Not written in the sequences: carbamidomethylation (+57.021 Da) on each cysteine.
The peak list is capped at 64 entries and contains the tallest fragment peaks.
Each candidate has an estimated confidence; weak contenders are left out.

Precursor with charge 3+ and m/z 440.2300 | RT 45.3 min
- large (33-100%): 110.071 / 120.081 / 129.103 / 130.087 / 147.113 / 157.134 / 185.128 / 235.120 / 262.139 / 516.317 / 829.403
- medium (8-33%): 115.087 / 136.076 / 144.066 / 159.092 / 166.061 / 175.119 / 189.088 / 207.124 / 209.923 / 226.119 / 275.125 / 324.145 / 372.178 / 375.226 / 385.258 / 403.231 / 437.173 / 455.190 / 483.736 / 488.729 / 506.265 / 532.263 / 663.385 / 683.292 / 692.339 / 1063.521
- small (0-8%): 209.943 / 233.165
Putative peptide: IAAPHHWMLDK, secure
Elemental formula: C61H91N17O14S | Calculated mass: 1317.6652 Da | Error: +2.2 ppm | Matched intensity: 67% | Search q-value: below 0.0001 | Organism: Toxoplasma gondii | Neutral mass: 1317.668 Da
Annotated peaks:
H immonium 110.07
y1-H2O+ 129.10
y1-NH3+ 130.09
y1+ 147.11
a2+ 157.13
W immonium 159.09
b2+ 185.13
internal PH-CO 207.12
internal PH 235.12
y2+ 262.14
internal HH 275.13
internal HW 324.15
internal PHH 372.18
y3+ 375.23
internal HWM 455.19
y7++ 483.74
y4+ 506.27
y8++ 532.26
y5+ 692.34
y6+ 829.40
y8+ 1063.52

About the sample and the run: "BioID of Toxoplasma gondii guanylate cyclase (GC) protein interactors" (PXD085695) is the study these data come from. Taxonomy: Toxoplasma gondii RH. Conditions of this sample: strain: RH; material: tachyzoites (purified from human foreskin fibroblasts); treatment: biotin 160 µM; time: 18 h; medium: D10 medium on human foreskin fibroblasts; extract: streptavidin pull-down of biotinylated proteins, on-bead trypsin digest. The peptides come from proteins digested with trypsin. For these measurements the instrument was Q Exactive.